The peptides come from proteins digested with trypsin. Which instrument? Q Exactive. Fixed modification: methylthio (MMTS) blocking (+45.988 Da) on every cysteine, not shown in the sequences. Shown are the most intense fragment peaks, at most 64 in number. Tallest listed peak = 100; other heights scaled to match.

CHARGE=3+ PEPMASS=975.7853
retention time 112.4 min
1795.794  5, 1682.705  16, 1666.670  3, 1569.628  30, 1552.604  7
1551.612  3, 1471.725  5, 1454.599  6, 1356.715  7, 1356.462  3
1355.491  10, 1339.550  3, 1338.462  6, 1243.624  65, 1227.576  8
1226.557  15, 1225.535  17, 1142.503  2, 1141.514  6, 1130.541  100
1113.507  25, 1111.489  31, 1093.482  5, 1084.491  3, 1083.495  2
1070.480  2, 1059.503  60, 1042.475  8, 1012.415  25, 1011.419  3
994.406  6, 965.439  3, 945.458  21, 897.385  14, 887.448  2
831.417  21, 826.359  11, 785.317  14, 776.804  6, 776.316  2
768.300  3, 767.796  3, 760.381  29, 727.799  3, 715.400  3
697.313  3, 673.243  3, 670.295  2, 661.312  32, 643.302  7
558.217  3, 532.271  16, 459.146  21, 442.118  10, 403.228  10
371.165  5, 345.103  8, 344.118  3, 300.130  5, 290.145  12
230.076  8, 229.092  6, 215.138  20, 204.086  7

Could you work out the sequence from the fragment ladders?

The neutral mass of the precursor (m/z 975.7853, 3+) is 2924.334 Da.

y ladder, read from the C-terminal end, beginning with water plus a proton (19.018):
y2 290.145: +271.127 = a gap (could be D + R, in either order)
y3 403.228: +113.083 = L/I
y4 532.271: +129.043 = E
y5 661.312: +129.041 = E
y6 760.381: +99.069 = V
y7 831.417: +71.036 = A
y8 945.458: +114.041 = N
y9 1059.503: +114.045 = N
y10 1130.541: +71.038 = A
y11 1243.624: +113.083 = L/I
y12 1356.715: +113.091 = L/I
y13 1471.725: +115.010 = D
End of the y ladder to MH+: 1453.62 = unidentified residues

Start at 1.007 (a proton) and follow the b series from the N-terminus:
b2 215.138: +214.131 = a gap (could be L/I + T, in either order)
b? 697.313: +482.175 = unidentified residues
b? 826.359: +129.046 = E
b? 897.385: +71.026 = A
b? 1012.415: +115.030 = D
b? 1111.489: +99.074 = V
b? 1225.535: +114.046 = N
b? 1454.599: +229.064 = a gap (could be D + N, in either order)
b? 1569.628: +115.029 = D
b? 1682.705: +113.077 = L/I
b? 1795.794: +113.089 = L/I

So far the sequence reads [214.131 Da][482.175 Da]EADVN[229.064 Da]DLLANNAVEEL[271.127 Da], with masses in place of the unread parts. Leu and Ile weigh the same, so both are written L.

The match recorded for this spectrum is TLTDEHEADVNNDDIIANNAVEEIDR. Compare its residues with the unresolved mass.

- TL: calculated 214.132, observed 214.131
- TDEH: calculated 482.176, observed 482.175
- ND: calculated 229.070, observed 229.064
- DR: calculated 271.128, observed 271.127
Peptide mass: 2924.327 Da (calculated).

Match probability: 99%
Matched peaks:
| m/z | ion |
|---|---|
| 1130.541 | y(10) |
| 1243.624 | y(11) |
| 1059.503 | y(9) |
| 661.312 | y(5) |
| 1111.489 | b(10) |
| 1569.628 | b(14) |
| 760.381 | y(6) |
| 1012.415 | b(9) |
| 1113.507 | y(10)-NH3 |
| 831.417 | y(7) |
| 945.458 | y(8) |
| 459.146 | int(NNDD) |
| 215.138 | b(2) |
| 1225.535 | b(11) |
| 532.271 | y(4) |
| 1682.705 | b(15) |
| 785.317 | b(14)++ |
| 897.385 | b(8) |
| 290.145 | y(2) |
| 826.359 | b(7) |
| 403.228 | y(3) |
| 1042.475 | y(9)-NH3 |
| 230.076 | int(ND) |
| 345.103 | int(NDD) |
| 1552.604 | b(14)-NH3 |
| 1356.715 | y(12) |
| 643.302 | y(5)-H2O |
| 776.804 | b(14)-NH3++ |
| 994.406 | b(9)-H2O |
| 229.092 | int(NN) |
| 1454.599 | b(13) |
| 1795.794 | b(16) |
| 1093.482 | b(10)-H2O |
| 1471.725 | y(13) |
| 300.130 | int(ANN) |
| 371.165 | int(ANNA) |
| 344.118 | int(NND) |
| 1551.612 | b(14)-H2O |
| 697.313 | b(6) |
| 1084.491 | a(10) iso1 |
| 727.799 | b(13)++ |
| 1083.495 | a(10) |
| 776.316 | b(14)-H2O++ |
| 670.295 | b(12)++ |